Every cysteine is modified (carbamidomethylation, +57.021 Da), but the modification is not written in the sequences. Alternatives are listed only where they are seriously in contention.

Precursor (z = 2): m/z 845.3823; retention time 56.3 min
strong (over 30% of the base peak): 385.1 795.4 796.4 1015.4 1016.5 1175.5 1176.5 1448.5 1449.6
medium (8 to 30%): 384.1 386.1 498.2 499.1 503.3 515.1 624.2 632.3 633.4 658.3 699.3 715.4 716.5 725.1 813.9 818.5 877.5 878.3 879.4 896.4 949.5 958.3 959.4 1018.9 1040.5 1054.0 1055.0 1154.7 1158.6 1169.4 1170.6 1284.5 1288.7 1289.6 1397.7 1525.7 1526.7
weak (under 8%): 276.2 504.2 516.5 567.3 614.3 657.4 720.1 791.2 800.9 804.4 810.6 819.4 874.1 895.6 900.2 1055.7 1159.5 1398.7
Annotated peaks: {"276.2": "y2 +EK", "503.3": "y4 +NL", "632.3": "y5 +E", "795.4": "y6 +Y", "958.3": "y7 +Y", "1015.4": "y8 +G", "1175.5": "y9 +C", "1288.7": "y10 +L", "1448.5": "y11 +C", "725.1": "y11^2", "515.1": "b4", "614.3": "y5-H2O", "384.1": "b3-H2O", "385.1": "b3-NH3", "498.2": "b4-NH3", "657.4": "b5-H2O", "658.3": "b5-NH3", "715.4": "b6-NH3", "877.5": "b7-H2O", "878.3": "b7-NH3", "1040.5": "b8-H2O", "1169.4": "b9-H2O", "1170.6": "b9-NH3", "1284.5": "b10-NH3", "1525.7": "b12-H2O", "1526.7": "b12-NH3", "386.1": "b3-NH3 13C", "499.1": "b4-NH3 13C", "504.2": "y4 13C", "796.4": "y6 13C", "879.4": "b7-NH3 13C", "1016.5": "y8 13C"}
Leading candidate: QICLCGYYENLEK [0.99]
Chemical formula: C73H112N18O24S2 | Precursor mass error: -2.2 ppm | Matched intensity: 63% | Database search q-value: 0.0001 | Source protein: Rap guanine nucleotide exchange factor 4 (Rapgef4, Q9EQZ6) | Protein positions: 54-66 | Protein's organism: Mus musculus | Observed mass: 1688.750 Da | Order not fixed by the main ion series: Q1-I2, N10-L11, E12-K13

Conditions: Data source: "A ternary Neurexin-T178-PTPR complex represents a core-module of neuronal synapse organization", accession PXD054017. Species listed for the study: Mus musculus and Rattus norvegicus. Sample conditions: material: brain membrane fraction; genotype: NRX3 knockout; treatment: affinity purification with anti-NRX3; method: Orbitrap Elite, CID top10. Proteolysis: trypsin. Fragmented using CID. MS2 resolution: low (0.5 m/z tolerance).